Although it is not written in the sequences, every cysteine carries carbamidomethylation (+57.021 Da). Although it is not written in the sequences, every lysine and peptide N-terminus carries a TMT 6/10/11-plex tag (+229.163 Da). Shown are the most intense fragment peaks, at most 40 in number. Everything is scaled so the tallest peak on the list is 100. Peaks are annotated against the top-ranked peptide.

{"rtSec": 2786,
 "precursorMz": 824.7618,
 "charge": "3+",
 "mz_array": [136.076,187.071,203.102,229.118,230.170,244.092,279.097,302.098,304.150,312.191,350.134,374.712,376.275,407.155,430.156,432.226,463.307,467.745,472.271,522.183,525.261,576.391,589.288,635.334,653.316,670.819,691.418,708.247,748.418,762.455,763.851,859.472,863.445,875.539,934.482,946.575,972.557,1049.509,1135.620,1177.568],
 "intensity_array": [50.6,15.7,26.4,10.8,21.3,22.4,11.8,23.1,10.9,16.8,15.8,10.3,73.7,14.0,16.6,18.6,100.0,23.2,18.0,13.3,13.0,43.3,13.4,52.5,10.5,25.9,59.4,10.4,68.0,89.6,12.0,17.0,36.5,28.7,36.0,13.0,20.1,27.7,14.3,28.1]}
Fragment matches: 376.275 [y1 +K], 463.307 [y2 +S], 576.391 [y3 +L], 691.418 [y4 +D], 762.455 [y5 +A], 875.539 [y6 +I], 946.575 [y7 +A], 472.271 [b3 +GNA], 635.334 [b4 +Y], 748.418 [b5 +I], 863.445 [b6 +D], 934.482 [b7 +A], 1049.509 [b8 +D], 1177.568 [b9 +Q], 187.071 [internal DA], 229.118 [internal ID], 244.092 [internal DQ], 279.097 [internal YD], 302.098 [internal DAD], 350.134 [internal YDA], 407.155 [internal DQY], 430.156 [internal DADQ], 522.183 [internal DQYD], 136.076 [Imm-Y], 230.170 [intact tag]
Best hit: GNAYIDADQYDAAIADLSK (very strong, 99%)
PTMs: only the fixed ones
Error: +2.0 ppm
Share of listed intensity explained: 79%
Bond coverage: 14 of 18
Observed mass: 2471.264 Da
Residues the ladder does not order: G1-A3, Y10-A12

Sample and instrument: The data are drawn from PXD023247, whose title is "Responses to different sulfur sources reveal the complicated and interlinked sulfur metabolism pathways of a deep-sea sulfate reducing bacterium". The analysed material came from Oceanidesulfovibrio marinus. Digestion enzyme: trypsin. The spectra come from Q Exactive Plus, and fragmentation was by HCD.